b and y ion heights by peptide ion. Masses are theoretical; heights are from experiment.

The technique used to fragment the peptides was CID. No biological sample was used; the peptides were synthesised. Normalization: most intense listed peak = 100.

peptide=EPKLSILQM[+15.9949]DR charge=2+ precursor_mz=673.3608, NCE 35
227.103 : 2 b2
290.146 : 2 y2
334.703 : 1 b6^2
339.666 : 1 y5^2
355.198 : 1 b3
391.245 : 1 b7^2
396.208 : 2 y6^2
437.181 : 3 y3
455.274 : 1 b8^2
468.282 : 4 b4
496.266 : 4 y8^2
555.314 : 3 b5
560.313 : 48 y9^2
565.240 : 11 y4
586.305 : 3 b10^2
608.840 : 100 y10^2
668.398 : 1 b6
678.324 : 5 y5
781.482 : 1 b7
791.408 : 5 y6
878.440 : 22 y7
909.540 : 1 b8
991.524 : 11 y8
1056.576 : 11 b9
1119.619 : 2 y9
1171.603 : 8 b10
1216.672 : 2 y10

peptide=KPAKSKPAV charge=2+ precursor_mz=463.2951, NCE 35
189.123 : 1 y2
213.147 : 1 b4^2
226.155 : 9 b2
251.155 : 1 y5^2
286.176 : 18 y3
297.192 : 5 b3
315.203 : 1 y6^2
320.711 : 1 b6^2
350.721 : 5 y7^2
369.237 : 6 b7^2
399.248 : 100 y8^2
404.756 : 46 b8^2
414.271 : 40 y4
425.287 : 6 b4
501.303 : 10 y5
512.319 : 8 b5
629.398 : 13 y6
640.414 : 16 b6
700.435 : 21 y7
737.467 : 1 b7
797.488 : 53 y8
808.504 : 1 b8

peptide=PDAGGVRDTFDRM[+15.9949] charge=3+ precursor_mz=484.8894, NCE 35
166.053 : 3 y1
213.087 : 15 b2
284.124 : 4 b3
292.628 : 1 y4^2
322.154 : 6 y2
327.172 : 1 b7^2
341.146 : 1 b4
343.152 : 1 y5^2
384.685 : 3 b8^2
398.167 : 1 b5
435.209 : 9 b9^2
437.181 : 2 y3
478.716 : 19 y7^2
497.235 : 1 b6
508.743 : 1 b10^2
528.251 : 2 y8^2
556.761 : 9 y9^2
566.257 : 5 b11^2
584.250 : 37 y4
585.272 : 40 y10^2
620.791 : 100 y11^2
644.307 : 3 b12^2
653.337 : 1 b7
678.304 : 83 y12^2
685.297 : 2 y5
768.363 : 1 b8
800.324 : 1 y6
869.411 : 3 b9
956.425 : 1 y7